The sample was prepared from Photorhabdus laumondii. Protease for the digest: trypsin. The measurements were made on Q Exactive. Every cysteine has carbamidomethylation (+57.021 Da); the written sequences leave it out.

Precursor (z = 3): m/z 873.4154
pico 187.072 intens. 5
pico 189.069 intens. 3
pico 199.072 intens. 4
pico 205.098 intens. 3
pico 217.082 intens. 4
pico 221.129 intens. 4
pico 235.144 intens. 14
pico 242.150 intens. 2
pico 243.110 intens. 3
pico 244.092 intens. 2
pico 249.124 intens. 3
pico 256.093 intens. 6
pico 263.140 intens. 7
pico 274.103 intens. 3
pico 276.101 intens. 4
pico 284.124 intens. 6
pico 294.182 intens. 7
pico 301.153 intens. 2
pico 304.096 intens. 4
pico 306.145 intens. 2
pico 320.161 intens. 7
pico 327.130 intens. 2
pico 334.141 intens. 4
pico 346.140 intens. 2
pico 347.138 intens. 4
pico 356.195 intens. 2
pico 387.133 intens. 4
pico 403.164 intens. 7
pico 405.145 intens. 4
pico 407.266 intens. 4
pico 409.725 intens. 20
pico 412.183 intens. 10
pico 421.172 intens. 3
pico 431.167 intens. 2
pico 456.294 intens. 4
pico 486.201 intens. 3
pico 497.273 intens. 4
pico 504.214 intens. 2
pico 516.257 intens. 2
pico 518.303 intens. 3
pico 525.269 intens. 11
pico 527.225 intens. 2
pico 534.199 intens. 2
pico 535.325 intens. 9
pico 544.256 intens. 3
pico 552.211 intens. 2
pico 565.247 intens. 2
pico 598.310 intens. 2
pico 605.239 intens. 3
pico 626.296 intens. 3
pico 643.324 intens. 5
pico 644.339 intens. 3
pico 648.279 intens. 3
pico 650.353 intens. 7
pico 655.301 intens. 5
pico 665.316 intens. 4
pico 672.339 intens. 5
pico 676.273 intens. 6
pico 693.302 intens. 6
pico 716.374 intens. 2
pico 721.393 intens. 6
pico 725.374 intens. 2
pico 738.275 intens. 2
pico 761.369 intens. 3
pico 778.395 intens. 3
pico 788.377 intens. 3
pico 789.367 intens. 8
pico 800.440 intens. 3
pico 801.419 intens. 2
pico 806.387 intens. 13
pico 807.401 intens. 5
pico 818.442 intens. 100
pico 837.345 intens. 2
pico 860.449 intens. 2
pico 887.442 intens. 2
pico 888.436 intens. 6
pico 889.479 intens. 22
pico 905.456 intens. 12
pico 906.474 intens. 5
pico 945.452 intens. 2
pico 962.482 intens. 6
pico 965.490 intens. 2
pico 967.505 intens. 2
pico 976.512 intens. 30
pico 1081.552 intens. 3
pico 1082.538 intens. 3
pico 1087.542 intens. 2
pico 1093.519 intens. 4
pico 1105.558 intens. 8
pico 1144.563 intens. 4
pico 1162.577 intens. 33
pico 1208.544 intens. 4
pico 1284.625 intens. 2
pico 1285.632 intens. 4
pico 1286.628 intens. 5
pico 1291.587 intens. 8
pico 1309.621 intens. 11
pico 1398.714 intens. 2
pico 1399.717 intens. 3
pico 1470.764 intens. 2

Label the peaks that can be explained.
m/z 187.072: int(GE)
m/z 189.069: int(GM)
m/z 199.072: int(DT-18)
m/z 205.098: int(FG)
m/z 217.082: int(DT)
m/z 221.129: int(TF-28)
m/z 235.144: a2
m/z 242.150: int(QL)
m/z 243.110: int(NGA)
m/z 244.092: int(DQ)
m/z 249.124: int(TF)
m/z 256.093: int(GES-18)
m/z 263.140: b2
m/z 274.103: int(GES)
m/z 284.124: int(PAD)
m/z 294.182: y2
m/z 304.096: int(GMD)
m/z 306.145: int(TFG)
m/z 320.161: b3
m/z 334.141: int(FGE)
m/z 356.195: int(NGAI)
m/z 403.164: int(VGMD)
m/z 405.145: int(GMDT)
m/z 407.266: y3
m/z 409.725: y7^2
m/z 412.183: int(PADQ)
m/z 421.172: int(DTFG)
m/z 518.303: y4-17
m/z 525.269: int(PADQL)
m/z 535.325: y4
m/z 565.247: b5
m/z 605.239: b6-17
m/z 650.353: y5
m/z 665.316: a7
m/z 672.339: int(PADQLF)
m/z 676.273: b7-17
m/z 693.302: b7
m/z 721.393: y6
m/z 778.395: a8
m/z 788.377: b8-18
m/z 789.367: b8-17
m/z 801.419: y7-17
m/z 806.387: b8
m/z 807.401: b8 iso1
m/z 818.442: y7
m/z 887.442: b9-18
m/z 888.436: b9-17
m/z 889.479: y8
m/z 905.456: b9
m/z 906.474: b9 iso1
m/z 945.452: b10-17
m/z 962.482: b10
m/z 976.512: y9
m/z 1087.542: y10-18
m/z 1093.519: b11
m/z 1105.558: y10
m/z 1144.563: y11-18
m/z 1162.577: y11
m/z 1208.544: b12
m/z 1291.587: b13-18
m/z 1309.621: prec^2

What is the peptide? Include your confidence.
- YVGMNGAIVGMDTFGESAPADQLFK: almost certain

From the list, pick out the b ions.
b2, b3, b5, b7, b8, b9, b10, b11 and b12.

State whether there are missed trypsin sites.
No, none.

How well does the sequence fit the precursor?
The calculated m/z is 873.4137, so the error is +2.0 ppm.

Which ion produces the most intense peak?
Ion: y7. m/z: 818.442. Corresponds to the last 7 residues (PADQLFK), charge 1+.